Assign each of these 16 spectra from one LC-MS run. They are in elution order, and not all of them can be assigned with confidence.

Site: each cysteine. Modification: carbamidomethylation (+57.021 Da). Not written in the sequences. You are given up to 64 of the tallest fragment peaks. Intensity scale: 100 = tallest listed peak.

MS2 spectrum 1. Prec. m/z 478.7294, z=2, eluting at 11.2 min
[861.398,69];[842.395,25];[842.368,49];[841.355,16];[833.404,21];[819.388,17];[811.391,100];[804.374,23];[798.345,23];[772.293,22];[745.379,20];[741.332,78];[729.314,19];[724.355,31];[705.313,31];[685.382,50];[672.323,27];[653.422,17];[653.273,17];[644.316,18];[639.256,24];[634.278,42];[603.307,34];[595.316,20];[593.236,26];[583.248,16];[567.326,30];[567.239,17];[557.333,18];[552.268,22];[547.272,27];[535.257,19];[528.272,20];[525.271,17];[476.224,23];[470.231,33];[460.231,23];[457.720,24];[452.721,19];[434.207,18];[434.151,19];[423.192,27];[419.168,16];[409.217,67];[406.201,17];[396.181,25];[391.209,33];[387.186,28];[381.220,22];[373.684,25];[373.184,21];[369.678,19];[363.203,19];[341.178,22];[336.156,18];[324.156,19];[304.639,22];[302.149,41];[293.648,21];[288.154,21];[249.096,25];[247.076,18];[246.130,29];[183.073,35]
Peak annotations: none made
Leading candidate: no reliable match

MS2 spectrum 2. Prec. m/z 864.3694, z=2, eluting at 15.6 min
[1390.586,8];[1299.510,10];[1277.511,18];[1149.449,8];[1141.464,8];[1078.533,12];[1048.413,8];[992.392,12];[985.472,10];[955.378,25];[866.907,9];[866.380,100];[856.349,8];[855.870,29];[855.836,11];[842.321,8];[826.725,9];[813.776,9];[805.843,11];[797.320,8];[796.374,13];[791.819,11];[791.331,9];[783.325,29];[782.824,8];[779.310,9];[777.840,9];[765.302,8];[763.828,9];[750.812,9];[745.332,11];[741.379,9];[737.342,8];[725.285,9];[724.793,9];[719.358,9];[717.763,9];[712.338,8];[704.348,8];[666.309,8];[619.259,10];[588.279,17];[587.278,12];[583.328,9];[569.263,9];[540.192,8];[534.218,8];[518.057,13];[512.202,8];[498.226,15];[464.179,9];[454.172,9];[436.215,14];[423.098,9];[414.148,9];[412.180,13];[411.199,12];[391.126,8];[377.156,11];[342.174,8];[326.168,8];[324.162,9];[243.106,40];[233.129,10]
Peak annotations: 243.106 (b3) | 855.870 (prec-NH3^2) | 955.378 (y8) | 498.226 (b6-H2O) | 412.180 (b5-NH3) | 587.278 (b7) | 411.199 (b5-H2O) | 985.472 (b11-H2O) | 569.263 (b7-H2O) | 725.285 (y6) | 1141.464 (y10) | 540.192 (y4)
Leading candidate: GQGSVSASVTEGQQNEQ plus a sodium ion in place of a proton (+21.982 Da), site not determined
Confidence: 0.40

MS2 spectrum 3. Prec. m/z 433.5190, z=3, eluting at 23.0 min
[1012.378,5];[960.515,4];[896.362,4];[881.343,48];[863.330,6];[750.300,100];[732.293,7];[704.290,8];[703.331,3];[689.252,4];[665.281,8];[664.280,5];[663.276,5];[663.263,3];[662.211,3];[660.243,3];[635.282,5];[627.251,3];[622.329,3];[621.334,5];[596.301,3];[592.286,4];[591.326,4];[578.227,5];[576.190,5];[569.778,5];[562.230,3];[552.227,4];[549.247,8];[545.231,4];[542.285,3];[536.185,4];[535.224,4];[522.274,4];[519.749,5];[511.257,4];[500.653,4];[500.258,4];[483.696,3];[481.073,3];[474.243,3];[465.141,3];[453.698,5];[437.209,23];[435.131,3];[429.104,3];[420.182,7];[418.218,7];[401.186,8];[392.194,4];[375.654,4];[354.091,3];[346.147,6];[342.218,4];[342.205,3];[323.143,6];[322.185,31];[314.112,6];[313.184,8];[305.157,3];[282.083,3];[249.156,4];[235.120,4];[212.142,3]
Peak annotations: 750.300 (y6) | 881.343 (y7) | 322.185 (y2) | 437.209 (y3) | 401.186 (b4-NH3) | 549.247 (b5) | 732.293 (y6-H2O) | 418.218 (b4) | 420.182 (y3-NH3) | 863.330 (y7-H2O) | 635.282 (y5) | 664.280 (b6) | 1012.378 (y8) | 552.227 (y4) | 375.654 (y6^2) | 305.157 (y2-NH3) | 435.131 (GMMD internal) | 212.142 (b2-H2O)
Leading candidate: KTGMMDT[-18.0106]DDFR
Confidence: 0.80
Alternatives: KTGMMDTD[-18.0106]DFR (confidence 0.10)
Same sequence; the site is what is uncertain.

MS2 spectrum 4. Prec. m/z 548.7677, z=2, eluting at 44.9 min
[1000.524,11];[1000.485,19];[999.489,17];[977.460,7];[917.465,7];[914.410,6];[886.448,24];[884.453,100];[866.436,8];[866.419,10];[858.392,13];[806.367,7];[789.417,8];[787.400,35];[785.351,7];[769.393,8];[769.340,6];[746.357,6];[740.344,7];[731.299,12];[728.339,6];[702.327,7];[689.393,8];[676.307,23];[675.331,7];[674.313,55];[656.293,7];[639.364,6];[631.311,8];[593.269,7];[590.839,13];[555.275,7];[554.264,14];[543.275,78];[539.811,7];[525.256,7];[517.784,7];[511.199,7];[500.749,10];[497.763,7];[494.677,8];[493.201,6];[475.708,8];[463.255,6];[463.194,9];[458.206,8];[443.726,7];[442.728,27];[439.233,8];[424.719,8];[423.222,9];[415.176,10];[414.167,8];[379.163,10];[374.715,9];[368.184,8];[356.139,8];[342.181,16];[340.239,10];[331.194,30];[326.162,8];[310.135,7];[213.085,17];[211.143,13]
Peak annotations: 884.453 (y8) | 543.275 (y5) | 674.313 (y6) | 787.400 (y7) | 331.194 (y3) | 442.728 (y8^2) | 1000.485 (y9+i) | 213.085 (b2) | 999.489 (y9) | 342.181 (PLM internal) | 554.264 (b5) | 211.143 (PL internal) | 423.222 (b4) | 769.393 (y7-H2O) | 866.436 (y8-H2O) | 439.233 (PLMP internal) | 525.256 (y5-H2O) | 656.293 (y6-H2O) | 310.135 (b3)
Leading candidate: PDPLMPDPSK
Confidence: 0.99

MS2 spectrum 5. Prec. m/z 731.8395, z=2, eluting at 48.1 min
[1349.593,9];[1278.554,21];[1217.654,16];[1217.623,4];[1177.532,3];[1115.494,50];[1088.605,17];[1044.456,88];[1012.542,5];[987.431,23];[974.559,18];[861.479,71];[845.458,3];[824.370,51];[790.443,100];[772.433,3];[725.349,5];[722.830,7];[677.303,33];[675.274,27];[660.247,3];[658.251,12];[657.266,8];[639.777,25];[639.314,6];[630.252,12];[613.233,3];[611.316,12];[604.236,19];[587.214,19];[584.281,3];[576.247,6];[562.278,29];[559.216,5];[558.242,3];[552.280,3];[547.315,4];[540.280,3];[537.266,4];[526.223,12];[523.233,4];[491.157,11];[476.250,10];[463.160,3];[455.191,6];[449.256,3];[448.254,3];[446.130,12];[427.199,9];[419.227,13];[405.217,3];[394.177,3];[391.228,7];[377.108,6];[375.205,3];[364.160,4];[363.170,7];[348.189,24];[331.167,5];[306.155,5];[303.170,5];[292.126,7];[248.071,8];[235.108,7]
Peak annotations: 1044.456 (y8) | 824.370 (y6) | 1115.494 (y9) | 677.303 (y5) | 562.278 (y4) | 639.777 (y10^2) | 348.189 (b3) | 987.431 (y7) | 1278.554 (y10) | 419.227 (b4) | 611.316 (a6) | 476.250 (b5) | 1349.593 (y11) | 722.830 (prec-H2O^2) | 235.108 (AY internal) | 639.314 (b6) | 455.191 (YAGY internal) | 306.155 (y2) | 558.242 (y9^2) | 448.254 (a5)
Leading candidate: IAYAGYFDQQMR
Confidence: 0.99

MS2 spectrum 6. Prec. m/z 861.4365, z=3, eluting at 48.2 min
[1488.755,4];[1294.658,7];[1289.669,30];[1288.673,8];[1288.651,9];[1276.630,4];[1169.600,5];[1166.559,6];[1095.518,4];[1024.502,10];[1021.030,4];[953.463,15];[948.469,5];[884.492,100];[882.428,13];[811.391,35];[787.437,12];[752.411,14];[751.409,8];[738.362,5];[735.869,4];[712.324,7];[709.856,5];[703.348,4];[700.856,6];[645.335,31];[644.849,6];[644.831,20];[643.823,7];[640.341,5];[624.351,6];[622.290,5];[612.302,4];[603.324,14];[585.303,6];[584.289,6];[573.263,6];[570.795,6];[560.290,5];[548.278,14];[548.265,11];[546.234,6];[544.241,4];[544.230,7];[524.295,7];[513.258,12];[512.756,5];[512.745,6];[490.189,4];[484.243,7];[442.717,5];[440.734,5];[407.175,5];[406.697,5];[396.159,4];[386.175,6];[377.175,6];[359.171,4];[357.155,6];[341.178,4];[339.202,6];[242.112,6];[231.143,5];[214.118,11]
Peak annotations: 884.492 (y9) | 811.391 (b10) | 644.831 (y13^2) | 953.463 (b12) | 603.324 (y6) | 882.428 (b11) | 787.437 (y8) | 214.118 (a3) | 1024.502 (b13) | 1288.673 (y13) | 1294.658 (b16) | 712.324 (b9) | 1166.559 (b15) | 573.263 (PGSYPA internal) | 386.175 (b5) | 242.112 (b3) | 585.303 (y6-H2O) | 339.202 (APAV internal) | 735.869 (y15-NH3^2) | 1276.630 (b16-H2O) | 544.241 (b7)
Leading candidate: SGPSGSAPAVAAAAAQPGSYPALSAQAAR
Confidence: 0.90

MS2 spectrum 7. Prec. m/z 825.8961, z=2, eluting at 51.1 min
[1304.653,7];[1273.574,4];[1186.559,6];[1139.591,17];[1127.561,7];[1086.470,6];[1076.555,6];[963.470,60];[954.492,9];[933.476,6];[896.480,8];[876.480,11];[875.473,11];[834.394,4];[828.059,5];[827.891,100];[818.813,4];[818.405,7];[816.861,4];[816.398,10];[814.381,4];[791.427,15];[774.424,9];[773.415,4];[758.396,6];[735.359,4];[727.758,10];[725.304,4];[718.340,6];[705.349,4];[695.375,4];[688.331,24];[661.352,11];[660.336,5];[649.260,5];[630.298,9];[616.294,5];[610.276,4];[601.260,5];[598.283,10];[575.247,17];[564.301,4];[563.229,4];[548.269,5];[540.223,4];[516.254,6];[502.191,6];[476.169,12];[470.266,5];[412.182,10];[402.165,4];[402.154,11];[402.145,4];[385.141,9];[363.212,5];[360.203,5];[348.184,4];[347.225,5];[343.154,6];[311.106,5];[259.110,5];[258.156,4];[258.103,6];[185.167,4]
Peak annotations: 963.470 (y8) | 688.331 (b5) | 575.247 (b4) | 476.169 (b3) | 1304.653 (y11) | 1076.555 (y9) | 660.336 (a5)
Leading candidate: W[+31.9898]QEVIPYTPAMQR
Confidence: 0.30

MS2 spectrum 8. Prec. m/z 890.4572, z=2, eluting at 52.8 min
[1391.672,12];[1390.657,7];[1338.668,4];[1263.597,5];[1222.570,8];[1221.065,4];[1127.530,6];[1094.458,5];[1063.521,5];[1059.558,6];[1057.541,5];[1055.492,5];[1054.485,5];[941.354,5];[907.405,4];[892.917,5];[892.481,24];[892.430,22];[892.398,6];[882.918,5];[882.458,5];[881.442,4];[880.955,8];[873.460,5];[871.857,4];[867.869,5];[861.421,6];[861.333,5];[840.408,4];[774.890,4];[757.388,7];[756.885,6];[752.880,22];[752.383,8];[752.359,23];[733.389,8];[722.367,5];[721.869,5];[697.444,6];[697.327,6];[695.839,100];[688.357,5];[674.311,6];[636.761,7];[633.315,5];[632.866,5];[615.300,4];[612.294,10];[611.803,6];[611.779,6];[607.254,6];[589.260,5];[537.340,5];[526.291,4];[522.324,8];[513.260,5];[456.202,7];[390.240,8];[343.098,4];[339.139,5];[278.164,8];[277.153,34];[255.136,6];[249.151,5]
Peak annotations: 695.839 (y14^2) | 277.153 (b2) | 1391.672 (y14+i) | 390.240 (b3) | 752.383 (y15^2) | 1222.570 (y12) | 1390.657 (y14) | 611.803 (y12^2) | 1055.492 (y10+i) | 1054.485 (y10) | 881.442 (prec-H2O^2)
Leading candidate: IYIPAPASELDSSSTTK
Confidence: 0.40

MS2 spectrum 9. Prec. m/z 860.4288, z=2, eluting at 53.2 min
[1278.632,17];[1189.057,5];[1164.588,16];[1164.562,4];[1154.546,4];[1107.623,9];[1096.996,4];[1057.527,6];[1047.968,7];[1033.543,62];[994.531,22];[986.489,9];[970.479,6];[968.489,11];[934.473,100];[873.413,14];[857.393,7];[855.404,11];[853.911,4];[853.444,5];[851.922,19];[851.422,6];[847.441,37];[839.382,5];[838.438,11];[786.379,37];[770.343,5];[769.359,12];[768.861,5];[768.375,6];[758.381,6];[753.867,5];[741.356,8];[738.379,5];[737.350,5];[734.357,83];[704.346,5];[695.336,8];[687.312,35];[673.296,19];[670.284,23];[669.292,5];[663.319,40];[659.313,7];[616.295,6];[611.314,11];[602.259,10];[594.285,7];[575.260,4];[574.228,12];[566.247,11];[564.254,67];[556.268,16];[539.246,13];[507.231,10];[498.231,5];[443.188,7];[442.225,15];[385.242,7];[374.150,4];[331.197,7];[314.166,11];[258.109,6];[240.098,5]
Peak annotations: 934.473 (y9) | 734.357 (y7) | 564.254 (y5) | 1033.543 (y10) | 663.319 (y6) | 786.379 (b7) | 847.441 (y8) | 687.312 (b6) | 670.284 (b6-NH3) | 851.922 (prec-NH3^2) | 1278.632 (y12) | 556.268 (b5) | 1164.588 (y11) | 442.225 (b4) | 873.413 (b8) | 539.246 (b5-NH3) | 769.359 (b7-NH3) | 855.404 (b8-H2O) | 314.166 (b3) | 968.489 (b9-H2O) | 507.231 (y4) | 986.489 (b9) | 695.336 (y13-NH3^2) | 659.313 (a6) | 443.188 (AEQN internal) | 768.375 (y14^2) | 258.109 (EQ internal) | 851.422 (prec-H2O^2) | 1057.527 (b10) | 758.381 (a7) | 240.098 (EQ-H2O internal) | 669.292 (b6-H2O) | 374.150 (QNM internal)
Leading candidate: IAEQNMVSIAVGCATR
Confidence: 0.99

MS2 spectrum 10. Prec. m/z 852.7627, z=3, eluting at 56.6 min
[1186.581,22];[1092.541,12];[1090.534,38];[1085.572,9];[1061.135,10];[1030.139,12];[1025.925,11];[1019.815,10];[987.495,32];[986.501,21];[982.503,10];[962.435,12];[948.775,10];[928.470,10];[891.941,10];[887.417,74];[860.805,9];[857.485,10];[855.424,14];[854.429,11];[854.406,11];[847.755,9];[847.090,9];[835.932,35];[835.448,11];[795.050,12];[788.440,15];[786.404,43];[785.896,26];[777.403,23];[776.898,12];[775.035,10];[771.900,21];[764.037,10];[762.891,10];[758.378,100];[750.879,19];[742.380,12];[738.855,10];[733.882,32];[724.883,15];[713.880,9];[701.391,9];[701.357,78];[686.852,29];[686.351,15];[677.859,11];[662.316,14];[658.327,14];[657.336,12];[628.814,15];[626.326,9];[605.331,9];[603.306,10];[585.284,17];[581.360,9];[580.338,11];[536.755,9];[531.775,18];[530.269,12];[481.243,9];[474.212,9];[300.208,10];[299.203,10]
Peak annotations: 758.378 (y7) | 701.357 (y6) | 887.417 (y8) | 786.404 (b7-H2O) | 1090.534 (b10) | 733.882 (y14^2) | 785.896 (b15^2) | 986.501 (y9) | 585.284 (b11-H2O^2) | 724.883 (y14-H2O^2) | 628.814 (y12^2) | 686.351 (b13^2) | 657.336 (b6) | 776.898 (b15-H2O^2) | 835.448 (b16^2) | 928.470 (b18^2) | 847.090 (prec-NH3^3) | 536.755 (b10-H2O^2)
Leading candidate: YLHATAFQGTPLAQAVEGPSENVR
Confidence: 0.90

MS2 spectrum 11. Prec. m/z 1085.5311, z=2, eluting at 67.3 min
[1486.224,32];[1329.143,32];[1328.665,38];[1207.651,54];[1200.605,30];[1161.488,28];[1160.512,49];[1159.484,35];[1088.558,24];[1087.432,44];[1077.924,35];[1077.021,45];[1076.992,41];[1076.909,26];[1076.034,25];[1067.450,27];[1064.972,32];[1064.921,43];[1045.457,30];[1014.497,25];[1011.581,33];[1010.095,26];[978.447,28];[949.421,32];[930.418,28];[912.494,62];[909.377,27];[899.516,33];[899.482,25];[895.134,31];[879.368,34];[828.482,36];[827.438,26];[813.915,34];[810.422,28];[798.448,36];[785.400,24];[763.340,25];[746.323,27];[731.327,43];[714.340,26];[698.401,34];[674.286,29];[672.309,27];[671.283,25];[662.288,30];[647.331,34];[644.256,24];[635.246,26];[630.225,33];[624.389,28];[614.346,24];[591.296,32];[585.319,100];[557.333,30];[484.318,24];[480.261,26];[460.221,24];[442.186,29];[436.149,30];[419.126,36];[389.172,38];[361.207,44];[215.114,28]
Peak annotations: none made
Leading candidate: unknown

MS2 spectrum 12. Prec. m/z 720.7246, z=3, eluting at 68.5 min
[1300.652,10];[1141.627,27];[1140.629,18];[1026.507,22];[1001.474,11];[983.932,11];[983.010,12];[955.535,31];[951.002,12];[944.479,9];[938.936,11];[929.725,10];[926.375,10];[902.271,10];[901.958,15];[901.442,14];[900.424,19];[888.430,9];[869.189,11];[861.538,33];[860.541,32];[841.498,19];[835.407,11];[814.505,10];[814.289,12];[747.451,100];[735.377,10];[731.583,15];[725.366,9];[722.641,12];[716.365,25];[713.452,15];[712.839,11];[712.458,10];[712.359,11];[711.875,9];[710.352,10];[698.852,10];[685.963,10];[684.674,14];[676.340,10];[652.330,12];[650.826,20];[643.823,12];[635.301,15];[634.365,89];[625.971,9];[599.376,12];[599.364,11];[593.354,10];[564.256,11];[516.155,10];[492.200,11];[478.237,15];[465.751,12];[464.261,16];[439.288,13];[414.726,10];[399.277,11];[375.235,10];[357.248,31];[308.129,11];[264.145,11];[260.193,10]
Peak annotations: 747.451 (b8) | 634.365 (b7) | 861.538 (b9+i) | 860.541 (b9) | 357.248 (y3) | 955.535 (y8) | 716.365 (b14-NH3^2) | 650.826 (y11^2) | 841.498 (y7) | 1140.629 (y10) | 464.261 (b5) | 951.002 (b18^2) | 599.376 (y5) | 712.458 (y6) | 260.193 (y2) | 1300.652 (y11) | 698.852 (y12-NH3^2)
Leading candidate: AIHAAAVLLCGQNELLEPLK
Confidence: 0.99

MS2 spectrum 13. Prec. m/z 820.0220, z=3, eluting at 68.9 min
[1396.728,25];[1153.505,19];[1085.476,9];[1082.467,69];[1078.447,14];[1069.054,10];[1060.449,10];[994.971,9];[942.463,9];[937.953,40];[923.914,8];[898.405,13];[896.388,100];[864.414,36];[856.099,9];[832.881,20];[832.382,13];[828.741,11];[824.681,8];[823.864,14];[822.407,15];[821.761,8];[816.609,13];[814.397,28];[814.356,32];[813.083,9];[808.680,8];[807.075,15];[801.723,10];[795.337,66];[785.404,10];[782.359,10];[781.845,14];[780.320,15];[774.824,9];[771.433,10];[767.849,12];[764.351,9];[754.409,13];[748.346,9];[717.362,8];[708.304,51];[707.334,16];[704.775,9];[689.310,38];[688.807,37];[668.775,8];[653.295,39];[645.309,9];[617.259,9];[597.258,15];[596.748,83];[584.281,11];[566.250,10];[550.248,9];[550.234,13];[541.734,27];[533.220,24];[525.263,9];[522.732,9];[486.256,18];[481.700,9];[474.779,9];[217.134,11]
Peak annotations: none made
Leading candidate: no reliable match

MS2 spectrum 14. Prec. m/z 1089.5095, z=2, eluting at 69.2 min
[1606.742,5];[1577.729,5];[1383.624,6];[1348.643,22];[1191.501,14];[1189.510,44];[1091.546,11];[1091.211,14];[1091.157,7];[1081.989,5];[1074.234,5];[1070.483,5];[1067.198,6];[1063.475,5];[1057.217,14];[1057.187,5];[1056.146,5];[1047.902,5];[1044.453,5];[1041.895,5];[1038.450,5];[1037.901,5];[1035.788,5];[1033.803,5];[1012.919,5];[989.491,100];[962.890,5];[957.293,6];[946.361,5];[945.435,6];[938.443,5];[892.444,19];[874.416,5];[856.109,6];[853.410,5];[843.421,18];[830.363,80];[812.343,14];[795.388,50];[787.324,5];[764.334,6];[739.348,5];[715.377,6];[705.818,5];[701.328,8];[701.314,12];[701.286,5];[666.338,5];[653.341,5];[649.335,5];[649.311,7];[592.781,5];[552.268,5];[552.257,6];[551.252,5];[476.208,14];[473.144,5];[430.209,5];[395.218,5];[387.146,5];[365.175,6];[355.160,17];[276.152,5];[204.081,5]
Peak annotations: 989.491 (y9) | 830.363 (b7) | 795.388 (y7) | 1189.510 (b10) | 1348.643 (y12) | 892.444 (y8) | 355.160 (PQE internal) | 476.208 (b4) | 812.343 (b7-H2O) | 701.328 (b6) | 1383.624 (b12) | 552.268 (PPDLE internal) | 1577.729 (b14) | 874.416 (y8-H2O)
Leading candidate: EAFQPQEPDFPPPPPDLEQ
Confidence: 0.90

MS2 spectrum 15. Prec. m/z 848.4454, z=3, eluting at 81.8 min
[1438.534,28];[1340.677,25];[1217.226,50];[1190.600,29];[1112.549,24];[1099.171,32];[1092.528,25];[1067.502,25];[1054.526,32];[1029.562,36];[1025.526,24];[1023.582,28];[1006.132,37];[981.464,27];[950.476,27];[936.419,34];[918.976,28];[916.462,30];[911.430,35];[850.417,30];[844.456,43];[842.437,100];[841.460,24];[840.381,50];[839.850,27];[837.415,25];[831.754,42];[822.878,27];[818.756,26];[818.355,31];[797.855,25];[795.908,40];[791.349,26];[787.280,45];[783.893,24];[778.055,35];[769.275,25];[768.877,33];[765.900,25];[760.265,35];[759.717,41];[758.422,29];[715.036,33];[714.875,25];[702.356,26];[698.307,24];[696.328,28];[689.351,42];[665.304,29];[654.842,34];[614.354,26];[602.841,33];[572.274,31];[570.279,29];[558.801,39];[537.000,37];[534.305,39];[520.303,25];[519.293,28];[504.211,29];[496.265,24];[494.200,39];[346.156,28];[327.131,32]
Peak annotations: 842.437 (prec-H2O^3) | 534.305 (y10^2) | 602.841 (y11^2) | 916.462 (b16^2) | 570.279 (b10^2) | 758.422 (y14-H2O^2) | 1023.582 (y19^2) | 841.460 (y8)
Leading candidate: HTQMLTAVQEISHLIEPLANAAR
Confidence: 0.25

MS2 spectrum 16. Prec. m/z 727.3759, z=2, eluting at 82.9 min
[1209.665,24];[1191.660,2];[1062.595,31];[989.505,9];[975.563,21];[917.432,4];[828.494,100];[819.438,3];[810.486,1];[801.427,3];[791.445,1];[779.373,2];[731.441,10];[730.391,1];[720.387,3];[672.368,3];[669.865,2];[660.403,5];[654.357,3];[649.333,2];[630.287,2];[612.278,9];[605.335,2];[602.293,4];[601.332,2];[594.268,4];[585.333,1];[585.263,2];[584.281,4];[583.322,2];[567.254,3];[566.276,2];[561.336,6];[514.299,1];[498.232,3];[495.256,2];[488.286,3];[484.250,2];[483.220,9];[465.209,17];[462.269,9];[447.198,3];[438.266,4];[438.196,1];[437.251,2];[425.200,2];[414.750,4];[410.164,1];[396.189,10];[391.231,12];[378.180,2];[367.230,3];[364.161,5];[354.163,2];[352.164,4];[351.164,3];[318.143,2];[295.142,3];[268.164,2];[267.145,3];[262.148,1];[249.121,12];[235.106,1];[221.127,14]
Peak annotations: 989.505 (y9) | 352.164 (b3) | 295.142 (b2) | 267.145 (a2) | 779.373 (y7) | 495.256 (y9^2) | 262.148 (y2)
Leading candidate: FFGLPITGMLN[+0.9840]SR
Confidence: 0.35

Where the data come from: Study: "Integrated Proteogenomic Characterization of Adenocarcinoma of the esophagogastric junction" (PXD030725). Sample from Homo sapiens. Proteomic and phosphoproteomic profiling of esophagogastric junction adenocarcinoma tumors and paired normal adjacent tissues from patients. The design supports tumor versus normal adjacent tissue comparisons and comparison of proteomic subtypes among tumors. The proteins underwent trypsin digestion. Mass spectrometer used: autoflex.